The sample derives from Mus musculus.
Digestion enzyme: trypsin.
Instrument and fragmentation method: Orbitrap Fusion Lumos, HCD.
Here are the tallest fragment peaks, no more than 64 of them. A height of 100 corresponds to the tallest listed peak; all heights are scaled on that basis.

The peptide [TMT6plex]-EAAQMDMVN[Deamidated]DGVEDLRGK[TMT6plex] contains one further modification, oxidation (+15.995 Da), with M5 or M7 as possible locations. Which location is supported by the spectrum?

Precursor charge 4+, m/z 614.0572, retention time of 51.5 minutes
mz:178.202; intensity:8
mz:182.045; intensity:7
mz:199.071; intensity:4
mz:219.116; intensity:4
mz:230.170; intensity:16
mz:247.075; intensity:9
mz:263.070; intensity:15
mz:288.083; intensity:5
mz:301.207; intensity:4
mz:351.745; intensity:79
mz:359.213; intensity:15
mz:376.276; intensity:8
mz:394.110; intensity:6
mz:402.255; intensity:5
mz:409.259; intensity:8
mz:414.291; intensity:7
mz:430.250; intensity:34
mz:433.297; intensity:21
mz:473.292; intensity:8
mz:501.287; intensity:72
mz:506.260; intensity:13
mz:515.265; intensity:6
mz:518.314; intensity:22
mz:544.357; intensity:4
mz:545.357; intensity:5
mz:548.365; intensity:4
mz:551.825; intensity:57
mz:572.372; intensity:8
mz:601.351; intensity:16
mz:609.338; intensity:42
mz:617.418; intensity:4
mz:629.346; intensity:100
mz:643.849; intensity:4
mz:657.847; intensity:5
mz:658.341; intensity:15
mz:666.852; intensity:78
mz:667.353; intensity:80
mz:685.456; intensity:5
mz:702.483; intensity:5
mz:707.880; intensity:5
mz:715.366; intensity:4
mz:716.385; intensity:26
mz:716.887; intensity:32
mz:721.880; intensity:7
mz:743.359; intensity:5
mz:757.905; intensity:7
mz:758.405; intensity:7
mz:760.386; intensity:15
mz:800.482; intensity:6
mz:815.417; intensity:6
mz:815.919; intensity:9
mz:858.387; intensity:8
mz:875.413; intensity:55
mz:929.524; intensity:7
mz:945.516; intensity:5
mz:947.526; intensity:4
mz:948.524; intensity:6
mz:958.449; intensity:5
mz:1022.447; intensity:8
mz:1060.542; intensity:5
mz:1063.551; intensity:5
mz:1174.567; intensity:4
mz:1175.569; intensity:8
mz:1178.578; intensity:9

Take b5 at 760.386 and b6 at 875.413: this evidence fits M7 and not M5. The site is M7, that is, [TMT6plex]-EAAQMDM[Oxidation]VN[Deamidated]DGVEDLRGK[TMT6plex].

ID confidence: near certain
Fragment matches:
ion	m/z
whole tag	230.170
internal-MD	247.075
internal-DM[Oxidation]	263.070
internal-N[Deamidated]DG	288.083
y4^2	351.745
b1	359.213
y1	376.276
internal-MDM[Oxidation]	394.110
a2	402.255
y5^2	409.259
b2	430.250
y2	433.297
a3	473.292
b3	501.287
y8^2	551.825
y3-NH3	572.372
a4	601.351
y9^2	609.338
b4	629.346
y10-H2O^2	657.847
y10-NH3^2	658.341
y10^2	666.852
y10^2 M+1	667.353
y4-NH3	685.456
y4	702.483
y11-NH3^2	707.880
y11^2	716.385
y11^2 M+1	716.887
b5-NH3	743.359
b5	760.386
y5-NH3	800.482
b6-NH3	858.387
b6	875.413
y6-NH3	929.524
b7-CH4SO	958.449
b7	1022.447